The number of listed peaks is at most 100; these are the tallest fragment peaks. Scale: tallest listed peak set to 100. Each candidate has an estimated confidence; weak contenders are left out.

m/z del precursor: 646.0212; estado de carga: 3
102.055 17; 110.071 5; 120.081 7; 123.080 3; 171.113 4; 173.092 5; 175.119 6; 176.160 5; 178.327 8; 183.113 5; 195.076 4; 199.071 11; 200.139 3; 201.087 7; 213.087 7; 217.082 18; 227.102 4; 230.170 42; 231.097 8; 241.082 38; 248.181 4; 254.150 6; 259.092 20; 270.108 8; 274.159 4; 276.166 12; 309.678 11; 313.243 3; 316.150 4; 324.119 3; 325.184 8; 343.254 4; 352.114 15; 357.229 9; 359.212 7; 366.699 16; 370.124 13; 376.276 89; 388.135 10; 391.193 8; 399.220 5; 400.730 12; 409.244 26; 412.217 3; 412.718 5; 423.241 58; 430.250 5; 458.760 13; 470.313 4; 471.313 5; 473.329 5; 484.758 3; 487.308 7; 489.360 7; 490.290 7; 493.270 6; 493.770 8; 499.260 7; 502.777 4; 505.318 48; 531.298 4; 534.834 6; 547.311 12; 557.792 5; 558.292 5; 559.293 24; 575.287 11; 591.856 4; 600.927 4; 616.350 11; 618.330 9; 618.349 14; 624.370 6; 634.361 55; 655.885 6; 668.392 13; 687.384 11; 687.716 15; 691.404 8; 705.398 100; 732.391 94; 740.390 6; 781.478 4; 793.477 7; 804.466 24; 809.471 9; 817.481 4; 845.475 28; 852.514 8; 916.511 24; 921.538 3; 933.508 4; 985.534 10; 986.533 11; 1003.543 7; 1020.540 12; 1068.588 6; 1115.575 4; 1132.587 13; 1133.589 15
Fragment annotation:
imm. E: 102.055
int(VA): 171.113
int(AE-CO): 173.092
int(SE-H2O): 199.071
int(AE): 201.087
int(SE): 217.082
tag ion: 230.170
int(EE-CO): 231.097
int(EE-H2O): 241.082
int(EE): 259.092
int(SEV): 316.150
b1: 343.254
y1: 376.276
y2-H2O: 487.308
b2: 490.290
y2: 505.318
b3: 547.311
y3-H2O: 616.350
b4: 618.349
y3: 634.361
b5-CH4SO: 668.392
y4-H2O: 687.384
y4: 705.398
b5: 732.391
b6-CH4SO: 781.478
y5: 804.466
a6: 817.481
b6: 845.475
b7-CH4SO: 852.514
b7: 916.511
y6: 933.508
b8-H2O: 985.534
b8-H2O M+1: 986.533
b8: 1003.543
y7: 1020.540
b9-CH4SO: 1068.588
b9: 1132.587
b9 M+1: 1133.589
Suggested sequence: [TMT6plex]-LM[Oxidation]GANIASEVAEEK[TMT6plex], probability 0.99
Formula: C77[13C]8H144N18[15N]2O28S
Precursor mass error: +1.5 ppm
Bond coverage: 13 of 13
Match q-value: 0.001
From protein: Glycerol-3-phosphate dehydrogenase [NAD(+)], cytoplasmic (Gpd1, P13707)
Protein's organism: Mus musculus
Observed mass: 1935.042 Da
Cleavage: one end was not made by the enzyme
Stretches of unproven order: none

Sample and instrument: Species sampled: Mus musculus. Sample details: strain: C57BL/6J; material: quadriceps muscle; extract: TiO2 phosphopeptide enrichment (acetyl-lysine flow-through); sex: male; mixed groups: young, aged, aged + Corylin, pooled reference. The protease here was trypsin. The mass spectrometer was Orbitrap Fusion Lumos.